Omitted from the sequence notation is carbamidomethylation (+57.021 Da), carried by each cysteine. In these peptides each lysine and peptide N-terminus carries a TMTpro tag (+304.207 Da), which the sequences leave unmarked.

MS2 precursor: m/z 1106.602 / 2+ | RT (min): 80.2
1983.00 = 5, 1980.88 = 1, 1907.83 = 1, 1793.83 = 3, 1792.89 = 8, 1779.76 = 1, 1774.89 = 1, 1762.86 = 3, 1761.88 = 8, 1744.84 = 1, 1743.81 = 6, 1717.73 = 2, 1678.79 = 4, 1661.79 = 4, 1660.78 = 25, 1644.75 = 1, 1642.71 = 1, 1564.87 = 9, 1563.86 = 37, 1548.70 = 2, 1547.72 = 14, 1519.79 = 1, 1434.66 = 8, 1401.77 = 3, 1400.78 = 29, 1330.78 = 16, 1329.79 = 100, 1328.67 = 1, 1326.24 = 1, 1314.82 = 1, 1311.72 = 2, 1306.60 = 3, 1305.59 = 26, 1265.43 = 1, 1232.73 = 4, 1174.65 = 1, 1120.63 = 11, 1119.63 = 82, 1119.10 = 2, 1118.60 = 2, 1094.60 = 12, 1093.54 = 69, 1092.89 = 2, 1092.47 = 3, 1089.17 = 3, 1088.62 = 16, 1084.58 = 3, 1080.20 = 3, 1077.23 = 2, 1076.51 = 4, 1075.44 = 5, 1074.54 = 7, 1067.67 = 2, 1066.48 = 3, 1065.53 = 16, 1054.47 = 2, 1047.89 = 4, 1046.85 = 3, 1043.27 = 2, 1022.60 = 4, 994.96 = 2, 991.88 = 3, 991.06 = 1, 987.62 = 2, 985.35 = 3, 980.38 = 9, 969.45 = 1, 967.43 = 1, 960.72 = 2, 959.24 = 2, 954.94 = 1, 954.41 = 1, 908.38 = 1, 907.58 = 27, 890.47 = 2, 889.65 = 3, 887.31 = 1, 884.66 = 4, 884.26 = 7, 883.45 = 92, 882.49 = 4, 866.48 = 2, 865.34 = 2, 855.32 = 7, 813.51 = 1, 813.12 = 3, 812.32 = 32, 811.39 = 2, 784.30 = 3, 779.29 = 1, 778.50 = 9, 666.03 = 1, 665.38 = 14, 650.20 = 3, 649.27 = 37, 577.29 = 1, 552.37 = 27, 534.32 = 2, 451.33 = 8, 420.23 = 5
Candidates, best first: {"DNDYAPIPDEIITK": "99%"}
Modifications: only the fixed ones
Calculated mass: 2211.1920 Da
Bond coverage: 13 of 13
Neutral mass: 2211.189 Da
Residues whose order the peaks leave open: none
Fragment assignments:
b1: 420.23
y1: 451.33
y2: 552.37
b3: 649.27
b3 iso1: 650.20
y3: 665.38
y4: 778.50
a4: 784.30
b4: 812.32
b4 iso1: 813.12
a5: 855.32
b5-H2O: 865.34
b5: 883.45
b5 iso1: 884.26
y5-H2O: 889.65
y5: 907.58
b6: 980.38
y6: 1022.60
a7: 1065.53
b7: 1093.54
b7 iso1: 1094.60
y7: 1119.63
y7 iso1: 1120.63
y8: 1232.73
b9: 1305.59
b9 iso1: 1306.60
y9-H2O: 1311.72
y9: 1329.79
y9 iso1: 1330.78
y10: 1400.78
y10 iso1: 1401.77
b10: 1434.66
b11: 1547.72
b11 iso1: 1548.70
y11: 1563.86
y11 iso1: 1564.87
b12: 1660.78
y12: 1678.79
b13-H2O: 1743.81
b13: 1761.88
b13 iso1: 1762.86
y13: 1792.89
y13 iso1: 1793.83

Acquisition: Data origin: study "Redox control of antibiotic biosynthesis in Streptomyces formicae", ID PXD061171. The specimen is from Streptomyces formicae. Sample conditions: material: whole-cell biomass; medium: SFM agar; time: 5 days growth. Digestion: trypsin. The peptide ions were fragmented by CID; the mass spectrometer was Orbitrap Eclipse. MS2 resolution: low (0.5 m/z tolerance).